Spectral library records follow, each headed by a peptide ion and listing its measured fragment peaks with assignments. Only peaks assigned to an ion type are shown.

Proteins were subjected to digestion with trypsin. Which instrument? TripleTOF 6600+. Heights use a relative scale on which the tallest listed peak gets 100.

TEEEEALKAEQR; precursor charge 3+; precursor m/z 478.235
203.103	29	a2
213.089	4	b2-H2O
231.098	29	b2
303.177	4	y2
316.182	8	y5 2+
432.214	4	y3
503.259	8	y4
528.276	3	y9-H2O 2+
631.351	6	y5
657.318	6	y11-H2O 2+
744.433	4	y6
802.348	2	b7
815.461	3	y7
944.519	10	y8
1073.556	9	y9
1184.590	16	y10-H2O
1202.599	100	y10
1331.645	27	y11
Probability: 99%

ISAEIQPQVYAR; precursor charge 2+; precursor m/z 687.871
201.088	9	internal AE
288.119	6	internal SAE
508.285	6	y4
514.287	13	b5
679.351	6	prec-NH3 2+
716.360	7	y6-NH3
733.398	100	y6
861.454	45	y7
974.546	30	y8
1103.582	9	y9
1261.652	6	y11
Probability: 99%